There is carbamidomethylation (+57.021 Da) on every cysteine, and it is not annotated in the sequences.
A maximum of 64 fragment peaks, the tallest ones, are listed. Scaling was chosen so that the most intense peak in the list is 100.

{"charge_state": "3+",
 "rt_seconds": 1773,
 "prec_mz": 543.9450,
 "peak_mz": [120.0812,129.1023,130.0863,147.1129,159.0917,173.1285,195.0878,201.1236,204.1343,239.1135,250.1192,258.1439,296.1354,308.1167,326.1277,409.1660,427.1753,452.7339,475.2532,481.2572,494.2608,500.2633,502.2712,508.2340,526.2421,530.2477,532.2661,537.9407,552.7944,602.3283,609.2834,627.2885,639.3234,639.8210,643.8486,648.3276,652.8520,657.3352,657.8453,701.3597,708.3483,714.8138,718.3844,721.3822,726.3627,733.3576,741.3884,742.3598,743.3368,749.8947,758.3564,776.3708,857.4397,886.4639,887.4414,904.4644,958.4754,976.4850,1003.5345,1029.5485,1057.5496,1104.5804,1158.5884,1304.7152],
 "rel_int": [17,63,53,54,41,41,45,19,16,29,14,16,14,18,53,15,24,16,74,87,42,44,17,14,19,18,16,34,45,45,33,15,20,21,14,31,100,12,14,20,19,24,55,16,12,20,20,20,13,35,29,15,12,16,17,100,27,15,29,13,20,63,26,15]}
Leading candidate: MGHTVTVWNRTAEK (prob. 0.99)
Formula: C70H112N22O21S
Mass error: +2.4 ppm
Order not fixed by the main ion series: N9-E13
Peak labels:
129.1023 → y1-H2O
130.0863 → y1-NH3
147.1129 → y1
159.0917 → immonium W
173.1285 → int(TV-CO)
195.0878 → int(GH)
201.1236 → int(TV)
239.1135 → int(HT)
258.1439 → y2-H2O
296.1354 → int(GHT)
308.1167 → b3-H2O
326.1277 → b3
409.1660 → b4-H2O
427.1753 → b4
452.7339 → y7^2
481.2572 → y12^3
500.2633 → y13^3
502.2712 → y8^2
508.2340 → b5-H2O
526.2421 → b5
537.9407 → precursor-H2O^3
552.7944 → y9^2
602.3283 → y10^2
609.2834 → b6-H2O
627.2885 → b6
643.8486 → y11-H2O^2
652.8520 → y11^2
701.3597 → y6-NH3
708.3483 → b7-H2O
718.3844 → y6
721.3822 → y12^2
726.3627 → b7
733.3576 → b13-H2O^2
742.3598 → b13^2
749.8947 → y13^2
886.4639 → y7-H2O
887.4414 → y7-NH3
904.4644 → y7
1003.5345 → y8
1104.5804 → y9

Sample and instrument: Species sampled: Homo sapiens. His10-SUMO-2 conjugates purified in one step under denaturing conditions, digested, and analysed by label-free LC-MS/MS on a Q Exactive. Conditions of this sample: strain: U2OS; treatment: hydroxyurea; time: 24 h; extract: His10-SUMO-2 conjugate purification (denaturing). Cleavage enzyme: trypsin. Fragmentation type: HCD.